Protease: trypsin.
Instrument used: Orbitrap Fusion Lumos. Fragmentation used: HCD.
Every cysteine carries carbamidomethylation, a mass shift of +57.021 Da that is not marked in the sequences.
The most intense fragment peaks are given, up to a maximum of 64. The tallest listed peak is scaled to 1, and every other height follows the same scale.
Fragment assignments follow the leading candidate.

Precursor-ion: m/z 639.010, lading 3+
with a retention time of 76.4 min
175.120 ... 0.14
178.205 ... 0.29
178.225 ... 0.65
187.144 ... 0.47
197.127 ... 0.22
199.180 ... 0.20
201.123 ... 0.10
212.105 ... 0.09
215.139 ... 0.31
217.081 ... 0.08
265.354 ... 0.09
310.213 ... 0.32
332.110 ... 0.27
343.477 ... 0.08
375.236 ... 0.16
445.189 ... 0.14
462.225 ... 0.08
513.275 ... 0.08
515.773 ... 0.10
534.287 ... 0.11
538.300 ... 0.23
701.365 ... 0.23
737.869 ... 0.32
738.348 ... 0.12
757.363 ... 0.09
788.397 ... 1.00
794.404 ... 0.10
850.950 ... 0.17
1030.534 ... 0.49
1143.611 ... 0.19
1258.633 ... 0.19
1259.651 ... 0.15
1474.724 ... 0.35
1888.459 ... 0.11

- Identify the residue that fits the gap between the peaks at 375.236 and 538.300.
  Observed 163.064, residue mass 163.063, matched to tyrosine (Y).

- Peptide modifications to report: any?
  Yes. Reportable: a diglycine remnant of ubiquitin on K9.

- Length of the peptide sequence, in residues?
  It contains 15 residues.

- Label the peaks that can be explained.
  175.120 y1, 187.144 a2, 197.127 b2-H2O, 201.123 internal-IS, 215.139 b2, 217.081 internal-SE, 310.213 b3-H2O, 332.110 internal-SED, 375.236 y3, 515.773 y7²⁺, 538.300 y4, 701.365 y5, 737.869 y11²⁺, 788.397 y6, 794.404 y12²⁺, 850.950 y13²⁺, 1030.534 y7, 1143.611 y8, 1258.633 y9, 1474.724 y11

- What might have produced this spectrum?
  LTLISEDIK[+114.0429]SYYTVR [very high, 99%]

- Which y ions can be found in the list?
  y1, y3, y4, y5, y6, y7, y8, y9, y11, y12 and y13.

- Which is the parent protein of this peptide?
  Tyrosine-protein phosphatase non-receptor type 1 (PTPN1, P18031), residues 142 to 156.

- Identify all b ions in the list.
  b2.

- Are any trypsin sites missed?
  Zero.